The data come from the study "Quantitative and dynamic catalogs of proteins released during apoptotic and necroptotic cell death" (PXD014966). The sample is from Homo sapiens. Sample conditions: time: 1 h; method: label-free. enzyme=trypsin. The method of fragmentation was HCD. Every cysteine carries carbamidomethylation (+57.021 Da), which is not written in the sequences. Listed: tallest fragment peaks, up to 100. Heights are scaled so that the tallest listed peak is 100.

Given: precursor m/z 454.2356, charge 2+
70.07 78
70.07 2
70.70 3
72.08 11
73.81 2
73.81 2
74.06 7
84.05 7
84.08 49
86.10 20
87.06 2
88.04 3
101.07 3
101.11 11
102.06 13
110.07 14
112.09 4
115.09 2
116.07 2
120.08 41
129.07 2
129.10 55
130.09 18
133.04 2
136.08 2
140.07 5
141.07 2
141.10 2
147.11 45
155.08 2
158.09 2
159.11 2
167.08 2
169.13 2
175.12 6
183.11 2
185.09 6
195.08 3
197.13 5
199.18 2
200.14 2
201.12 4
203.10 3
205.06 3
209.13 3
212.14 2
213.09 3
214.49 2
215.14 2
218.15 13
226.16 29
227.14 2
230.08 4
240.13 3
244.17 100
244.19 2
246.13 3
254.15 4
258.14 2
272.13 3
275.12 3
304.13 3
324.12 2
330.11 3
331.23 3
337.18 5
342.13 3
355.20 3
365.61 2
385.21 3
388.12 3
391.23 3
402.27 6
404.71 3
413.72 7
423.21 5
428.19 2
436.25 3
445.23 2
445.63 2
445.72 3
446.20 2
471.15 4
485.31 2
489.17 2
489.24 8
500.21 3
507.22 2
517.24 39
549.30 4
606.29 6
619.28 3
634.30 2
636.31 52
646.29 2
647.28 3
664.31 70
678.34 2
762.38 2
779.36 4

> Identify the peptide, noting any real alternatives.
1. RDSSAFPK (99%)

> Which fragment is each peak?
y2 = 244.17, imm P = 70.07, b6 = 664.31, y1-H2O = 129.10, a6 = 636.31, imm K-NH3 = 84.08, y1 = 147.11, imm F = 120.08, b5 = 517.24, y2-H2O = 226.16, y1-NH3 = 130.09, imm K = 101.11, y5 = 549.30, imm R-NH3 = 112.09, b6-NH3 = 647.28, y3 = 391.23, b2 = 272.13, imm D = 88.04, parent-NH3++ = 445.72, b5-NH3 = 500.21, b6-H2O = 646.29, b4 = 446.20, y2-NH3 = 227.14, parent-H2O++ = 445.23, b4-H2O = 428.19